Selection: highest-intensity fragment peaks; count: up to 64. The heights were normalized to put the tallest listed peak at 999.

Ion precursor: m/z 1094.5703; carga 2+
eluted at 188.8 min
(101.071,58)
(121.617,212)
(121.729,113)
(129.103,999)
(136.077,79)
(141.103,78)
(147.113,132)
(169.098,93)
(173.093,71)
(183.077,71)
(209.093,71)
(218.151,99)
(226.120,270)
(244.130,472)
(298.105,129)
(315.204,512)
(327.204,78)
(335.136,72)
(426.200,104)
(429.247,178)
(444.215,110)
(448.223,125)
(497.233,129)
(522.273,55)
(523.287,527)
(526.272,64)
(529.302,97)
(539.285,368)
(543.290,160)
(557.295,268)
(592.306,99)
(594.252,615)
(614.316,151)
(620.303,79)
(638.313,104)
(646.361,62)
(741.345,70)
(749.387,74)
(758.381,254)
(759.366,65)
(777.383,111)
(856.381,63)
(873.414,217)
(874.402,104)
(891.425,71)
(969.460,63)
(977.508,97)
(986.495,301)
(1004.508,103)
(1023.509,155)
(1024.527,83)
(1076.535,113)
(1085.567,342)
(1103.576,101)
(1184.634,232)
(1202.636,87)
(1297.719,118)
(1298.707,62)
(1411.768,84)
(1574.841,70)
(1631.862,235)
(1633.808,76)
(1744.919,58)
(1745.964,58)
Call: EADKLGYNLVVLDSQNNPAK
Estimated confidence: confident
Mods: none; Intensity explained: 71%; Cleavages seen: 15 of 19; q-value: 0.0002; Measured neutral mass: 2187.126 Da; Residues whose order the peaks leave open: E1-K4, S14-Q15
Peak assignments: 147.11 [y1] | 218.15 [y2] | 315.20 [y3] | 429.25 [y4] | 543.29 [y5] | 758.38 [y7] | 873.41 [y8] | 986.50 [y9] | 1085.57 [y10] | 1184.63 [y11] | 1297.72 [y12] | 1411.77 [y13] | 1574.84 [y14] | 1631.86 [y15] | 1744.92 [y16] | 444.22 [b4] | 557.30 [b5] | 614.32 [b6] | 777.38 [b7] | 891.43 [b8] | 1004.51 [b9] | 1103.58 [b10] | 1202.64 [b11] | 129.10 [y1-H2O] | 856.38 [y8-NH3] | 969.46 [y9-NH3] | 183.08 [b2-H2O] | 298.11 [b3-H2O] | 426.20 [b4-H2O] | 539.29 [b5-H2O] | 759.37 [b7-H2O] | 874.40 [b8-NH3] | 1298.71 [b12-NH3] | 173.09 [a2] | 529.30 [a5] | 749.39 [a7] | 141.10 [PA-CO internal] | 169.10 [PA internal] | 244.13 [DK internal] | 327.20 [NLV internal] | 335.14 [GYN internal] | 448.22 [LGYN internal] | 101.07 [imm(Q)] | 136.08 [imm(Y)]

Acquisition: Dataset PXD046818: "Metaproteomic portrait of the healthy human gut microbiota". Recorded for this sample: organism: human gut metagenome; material: feces; clinical group: healthy. Protein digestion was performed with trypsin. The fragmentation method was HCD, and the measurements were made on orbitrap.